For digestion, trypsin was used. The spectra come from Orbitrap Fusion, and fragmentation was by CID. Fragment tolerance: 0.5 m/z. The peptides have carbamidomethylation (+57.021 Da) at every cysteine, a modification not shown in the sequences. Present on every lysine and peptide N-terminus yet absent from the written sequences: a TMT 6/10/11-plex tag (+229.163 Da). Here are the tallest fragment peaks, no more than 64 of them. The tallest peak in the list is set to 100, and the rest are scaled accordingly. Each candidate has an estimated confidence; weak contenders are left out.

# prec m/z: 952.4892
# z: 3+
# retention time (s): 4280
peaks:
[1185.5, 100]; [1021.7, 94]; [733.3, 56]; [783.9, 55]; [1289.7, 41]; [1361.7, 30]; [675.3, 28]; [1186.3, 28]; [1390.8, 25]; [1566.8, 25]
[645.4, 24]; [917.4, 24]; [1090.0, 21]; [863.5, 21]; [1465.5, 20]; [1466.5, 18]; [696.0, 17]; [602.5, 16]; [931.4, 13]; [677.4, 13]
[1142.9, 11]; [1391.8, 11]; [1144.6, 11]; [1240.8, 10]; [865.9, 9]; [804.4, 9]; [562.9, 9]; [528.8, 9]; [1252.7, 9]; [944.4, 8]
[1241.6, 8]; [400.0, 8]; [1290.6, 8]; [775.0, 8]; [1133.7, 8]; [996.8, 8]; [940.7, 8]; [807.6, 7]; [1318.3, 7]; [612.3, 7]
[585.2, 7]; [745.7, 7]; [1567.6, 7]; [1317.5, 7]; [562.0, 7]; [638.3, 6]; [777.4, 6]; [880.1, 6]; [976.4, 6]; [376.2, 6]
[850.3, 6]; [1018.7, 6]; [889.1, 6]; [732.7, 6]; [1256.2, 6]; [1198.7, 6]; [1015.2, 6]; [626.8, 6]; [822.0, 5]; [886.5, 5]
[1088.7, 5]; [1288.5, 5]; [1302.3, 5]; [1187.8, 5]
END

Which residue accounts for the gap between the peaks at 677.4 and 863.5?
The gap comes to 186.1. The residue that fits is tryptophan (W), residue mass 186.1.

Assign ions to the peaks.
376.2: y1; 645.4: y8(2+); 675.3: b9-18(2+) or b9-17(2+); 677.4: y3; 696.0: y9(2+); 733.3: b10(2+); 775.0: b11-18(2+); 783.9: b11(2+); 804.4: b5; 863.5: y4; 886.5: y12-18(2+); 931.4: b14-18(2+); 976.4: y5; 1090.0: b16(2+); 1240.8: b18(2+); 1252.7: b8; 1289.7: y8; 1290.6: y8 13C; 1390.8: y9; 1391.8: y9 13C; 1566.8: b11; 1567.6: b11 13C

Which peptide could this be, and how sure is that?
GILQYDM(ox)WNVTPTDLWDWK
How sure: 98%

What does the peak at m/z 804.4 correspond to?
The identity of the m/z 804.4 peak is b5: the first 5 residues (GILQY), charge 1+.

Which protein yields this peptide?
Ribonucleoside-diphosphate reductase large subunit (RRM1, P23921), residues 564 to 582.

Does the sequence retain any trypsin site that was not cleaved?
Missed sites: 0.